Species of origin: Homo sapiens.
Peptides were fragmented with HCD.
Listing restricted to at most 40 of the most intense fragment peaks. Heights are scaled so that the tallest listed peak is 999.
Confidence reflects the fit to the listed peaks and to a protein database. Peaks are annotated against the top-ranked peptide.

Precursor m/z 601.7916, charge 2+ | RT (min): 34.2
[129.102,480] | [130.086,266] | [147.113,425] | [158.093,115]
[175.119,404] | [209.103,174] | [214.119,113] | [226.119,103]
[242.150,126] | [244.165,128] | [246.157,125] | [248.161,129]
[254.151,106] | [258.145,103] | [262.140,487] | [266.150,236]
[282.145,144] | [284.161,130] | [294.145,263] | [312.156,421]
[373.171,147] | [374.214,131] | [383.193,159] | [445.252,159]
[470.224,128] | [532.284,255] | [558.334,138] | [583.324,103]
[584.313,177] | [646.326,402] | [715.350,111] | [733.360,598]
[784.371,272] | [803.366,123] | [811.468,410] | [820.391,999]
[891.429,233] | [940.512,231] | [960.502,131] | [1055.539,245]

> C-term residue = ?
It is arginine (R).

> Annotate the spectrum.
158.093 [y1-NH3]; 175.119 [y1]; 246.157 [y2]; 284.161 [a3]; 294.145 [b3-H2O]; 312.156 [b3]; 374.214 [y3]; 383.193 [b4]; 445.252 [y4]; 470.224 [b5]; 532.284 [y5]; 646.326 [y6]; 715.350 [y7-H2O]; 733.360 [y7]; 803.366 [y8-NH3]; 820.391 [y8]; 891.429 [y9]

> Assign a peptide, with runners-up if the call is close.
1) (pyro)-QSLASSNSAQAR 99%

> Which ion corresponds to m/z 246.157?
That peak, m/z 246.157, is y2: the last 2 residues (AR), charge 1+.

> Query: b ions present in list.
b3, b4 and b5.

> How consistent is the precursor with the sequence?
Error -0.1 ppm vs. calculated m/z 601.7916.

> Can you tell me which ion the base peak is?
The peak at m/z 820.391 is the ion y8, which here means the last 8 residues (SSNSAQAR), charge 1+.